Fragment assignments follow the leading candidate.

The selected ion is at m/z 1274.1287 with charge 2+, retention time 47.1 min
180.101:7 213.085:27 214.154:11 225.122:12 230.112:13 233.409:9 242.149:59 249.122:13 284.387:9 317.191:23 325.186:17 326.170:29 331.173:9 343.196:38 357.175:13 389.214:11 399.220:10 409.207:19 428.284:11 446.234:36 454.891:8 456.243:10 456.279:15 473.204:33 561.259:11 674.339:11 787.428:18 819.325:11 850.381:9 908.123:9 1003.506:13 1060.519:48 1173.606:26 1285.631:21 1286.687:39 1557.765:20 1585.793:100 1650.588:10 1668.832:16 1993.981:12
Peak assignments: 1585.793 is y14, 242.149 is b2, 1060.519 is y9, 1286.687 is y11, 446.234 is y3, 473.204 is PDLM[+15.9949] internal, 326.170 is PDL internal, 213.085 is PD internal, 1173.606 is y10, 317.191 is y2, 787.428 is y6, 1668.832 is y15-CH4SO, 1003.506 is y8, 249.122 is FT internal, 225.122 is b2-NH3, 389.214 is b3, 561.259 is y4, 214.154 is a2, 674.339 is y5, 399.220 is DILG internal
Proposed peptides: {"IQFTPDLM[+15.9949]PSDILGSEILDENR[+28.0313]": "85%", "something else": "15%"}
Mods: oxidation on M8 and dimethylation on R22
Formula: C111H179N27O39S
Explained intensity: 67%
Backbone bonds with an ion: 12 of 21
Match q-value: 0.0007
Protein match: ATPase associated with various cellular activities, AAA_3 (Fjoh_1950, A5FII6)
Position in protein: 73-94
Residues the ladder does not order: I1-Q2, T4-M8, P9-D11, S15-E16, N21-R22

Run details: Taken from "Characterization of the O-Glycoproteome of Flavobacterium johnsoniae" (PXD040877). The sample was obtained from Flavobacterium johnsoniae UW101. The protein sample was treated with trypsin for digestion. Instrument | Orbitrap Fusion Lumos.